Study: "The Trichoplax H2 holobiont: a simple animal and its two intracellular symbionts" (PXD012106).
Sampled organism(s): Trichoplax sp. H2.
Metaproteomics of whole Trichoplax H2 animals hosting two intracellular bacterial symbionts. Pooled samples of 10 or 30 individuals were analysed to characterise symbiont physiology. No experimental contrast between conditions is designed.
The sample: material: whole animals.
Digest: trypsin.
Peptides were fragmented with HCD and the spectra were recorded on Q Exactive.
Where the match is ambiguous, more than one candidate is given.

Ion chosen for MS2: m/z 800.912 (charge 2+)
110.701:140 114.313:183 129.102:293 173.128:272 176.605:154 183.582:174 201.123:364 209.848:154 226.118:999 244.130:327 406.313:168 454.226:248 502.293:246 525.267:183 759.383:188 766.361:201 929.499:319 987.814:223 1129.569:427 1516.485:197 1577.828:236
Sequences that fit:
  AATVEAEGIQENLQK | 90%
Calculated mass: 1599.8104 Da
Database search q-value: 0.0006
Neutral mass: 1599.809 Da
Residues whose order the peaks leave open: A1-T3, V4-E5, A6-E7, G8-E11, N12-K15
Interpreted peaks:
mz,ion
226.118,b3-18
1129.569,y10
201.123,int(TV)
244.130,b3
929.499,y8
129.102,y1-18
173.128,int(TV-28)
454.226,b5-18
502.293,y4
525.267,b6-18